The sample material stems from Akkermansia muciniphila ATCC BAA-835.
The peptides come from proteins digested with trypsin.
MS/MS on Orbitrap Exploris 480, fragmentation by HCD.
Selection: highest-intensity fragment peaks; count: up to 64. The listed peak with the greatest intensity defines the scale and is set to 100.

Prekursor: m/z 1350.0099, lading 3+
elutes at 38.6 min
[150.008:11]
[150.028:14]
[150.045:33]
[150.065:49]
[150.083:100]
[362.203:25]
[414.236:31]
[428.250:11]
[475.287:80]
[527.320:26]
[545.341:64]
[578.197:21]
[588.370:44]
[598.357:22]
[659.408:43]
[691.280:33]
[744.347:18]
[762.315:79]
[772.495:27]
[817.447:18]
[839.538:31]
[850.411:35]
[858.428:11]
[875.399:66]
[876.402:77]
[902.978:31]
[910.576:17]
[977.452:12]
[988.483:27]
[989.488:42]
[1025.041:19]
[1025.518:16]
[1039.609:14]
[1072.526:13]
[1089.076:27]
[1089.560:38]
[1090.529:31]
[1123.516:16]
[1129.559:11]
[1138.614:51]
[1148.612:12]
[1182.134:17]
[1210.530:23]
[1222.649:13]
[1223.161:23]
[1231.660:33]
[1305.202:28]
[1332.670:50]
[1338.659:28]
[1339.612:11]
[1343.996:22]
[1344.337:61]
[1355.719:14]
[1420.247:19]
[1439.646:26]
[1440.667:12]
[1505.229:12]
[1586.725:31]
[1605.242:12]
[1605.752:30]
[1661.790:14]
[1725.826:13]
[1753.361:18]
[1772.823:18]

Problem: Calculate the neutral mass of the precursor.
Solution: Multiplying (m/z − 1.00728) by 3 gives a neutral mass of 4047.008 Da.

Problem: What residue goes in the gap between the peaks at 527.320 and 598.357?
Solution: For a gap of 71.037, the match is alanine (A), with residue mass 71.037.

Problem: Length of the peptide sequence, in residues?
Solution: It contains 40 residues.

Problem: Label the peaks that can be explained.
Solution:
  545.341 y5
  850.411 y8 +SCD
  1123.516 y11 +TGD
  1210.530 y12 +S
  1439.646 y15 +TGA
  1586.725 y16 +F
  1772.823 y18 +SV
  1505.229 y29++
  1605.242 y31++ +AE
  1661.790 y32++ +I
  1725.826 y33++ +K
  414.236 b5
  527.320 b6 +L
  598.357 b7 +A
  839.538 b9 +KI
  910.576 b10 +A
  1039.609 b11 +E
  817.447 b16++
  902.978 b18++ +GN
  1025.041 b20++ +PF
  1089.076 b21++ +Q
  1138.614 b22++ +V
  1182.134 b23++ +S
  1231.660 b24++ +V
  1305.202 b25++ +F
  1355.719 b26++ +T
  1222.649 b13-NH3
  1223.161 b24-NH3++
  1343.996 prec-H2O+++
  1344.337 prec-NH3+++
  1605.752 y31++ 13C

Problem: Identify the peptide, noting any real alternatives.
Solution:
#1 AVTAALAKIAEAEHEKGNPFQVSVFTGASTGDSCDGILSR (almost certain, 99%)

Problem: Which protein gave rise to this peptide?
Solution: Succinate CoA transferase (Amuc_0206, B2UMA1), residues 34 to 73.